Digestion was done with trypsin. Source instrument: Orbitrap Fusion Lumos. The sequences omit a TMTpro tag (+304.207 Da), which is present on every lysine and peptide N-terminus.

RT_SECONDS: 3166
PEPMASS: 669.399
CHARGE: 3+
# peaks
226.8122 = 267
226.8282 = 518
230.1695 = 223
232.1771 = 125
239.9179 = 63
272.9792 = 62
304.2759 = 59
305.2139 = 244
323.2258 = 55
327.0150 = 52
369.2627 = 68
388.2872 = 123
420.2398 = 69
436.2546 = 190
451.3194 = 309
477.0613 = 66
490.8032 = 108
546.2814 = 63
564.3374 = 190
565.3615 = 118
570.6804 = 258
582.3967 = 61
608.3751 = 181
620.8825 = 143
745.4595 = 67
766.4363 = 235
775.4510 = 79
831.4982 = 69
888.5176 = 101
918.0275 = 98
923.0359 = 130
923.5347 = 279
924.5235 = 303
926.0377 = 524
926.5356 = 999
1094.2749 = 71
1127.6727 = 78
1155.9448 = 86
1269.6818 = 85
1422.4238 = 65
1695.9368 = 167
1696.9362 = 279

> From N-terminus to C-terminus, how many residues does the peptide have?
10 residues in total.

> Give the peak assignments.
{"451.32": "y1", "565.36": "y2", "766.44": "y4", "1269.68": "y9", "369.26": "b1²⁺", "490.80": "b4²⁺", "1127.67": "b5", "564.34": "b5²⁺", "620.88": "b6²⁺", "305.21": "whole tag"}

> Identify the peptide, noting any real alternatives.
KGGEFLSNNK - very strong, 99%

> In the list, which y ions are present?
y1, y2, y4 and y9.

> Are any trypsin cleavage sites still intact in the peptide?
1, namely after K1.

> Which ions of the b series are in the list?
b1, b4, b5 and b6.

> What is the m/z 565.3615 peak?
For m/z 565.3615, the assignment is y2: the last 2 residues (NK), charge 1+.